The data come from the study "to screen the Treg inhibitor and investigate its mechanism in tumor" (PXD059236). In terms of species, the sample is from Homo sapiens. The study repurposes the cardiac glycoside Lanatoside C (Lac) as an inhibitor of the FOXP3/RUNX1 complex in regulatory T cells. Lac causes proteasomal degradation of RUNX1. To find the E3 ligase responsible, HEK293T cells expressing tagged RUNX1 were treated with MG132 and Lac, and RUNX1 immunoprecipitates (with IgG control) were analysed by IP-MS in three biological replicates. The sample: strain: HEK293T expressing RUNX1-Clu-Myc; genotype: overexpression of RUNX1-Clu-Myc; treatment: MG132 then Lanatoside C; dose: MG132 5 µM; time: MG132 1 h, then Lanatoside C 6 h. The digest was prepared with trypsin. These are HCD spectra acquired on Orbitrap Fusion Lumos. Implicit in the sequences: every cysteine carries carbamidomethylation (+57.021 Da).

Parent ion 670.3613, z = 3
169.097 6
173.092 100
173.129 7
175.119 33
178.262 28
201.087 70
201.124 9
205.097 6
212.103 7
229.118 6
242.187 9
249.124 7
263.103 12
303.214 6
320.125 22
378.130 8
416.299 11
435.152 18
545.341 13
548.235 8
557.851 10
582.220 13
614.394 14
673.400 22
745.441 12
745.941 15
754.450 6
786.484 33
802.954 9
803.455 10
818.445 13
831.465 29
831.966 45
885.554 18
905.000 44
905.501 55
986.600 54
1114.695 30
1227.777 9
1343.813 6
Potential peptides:
1. AEFGDFDIKTVLQEIKR, probability 0.99
PTMs: none
Calculated mass: 2008.0629 Da
Error: -0.4 ppm
Intensity explained: 89%
Bonds covered: 14 of 16
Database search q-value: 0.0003
Protein match: PHD finger protein 6 (PHF6, Q8IWS0)
Protein positions: 258-274
Measured neutral mass: 2008.062 Da
Order taken from the database: A1-E2, F6-D7
Peak identities: 173.092 a2; 173.129 int TV-CO; 175.119 y1; 201.087 b2; 201.124 int TV; 205.097 int FG; 229.118 int DI; 242.187 int IK; 263.103 int DF; 303.214 y2; 320.125 int FGD; 378.130 int DFD; 416.299 y3; 435.152 int GDFD; 545.341 y4; 557.851 y9^2; 614.394 y10^2; 673.400 y5; 745.441 y12^2; 745.941 y12^2 isotope; 786.484 y6; 802.954 y13^2; 803.455 y13^2 isotope; 831.465 y14^2; 831.966 y14^2 isotope; 885.554 y7; 905.000 y15^2; 905.501 y15^2 isotope; 986.600 y8; 1114.695 y9; 1227.777 y10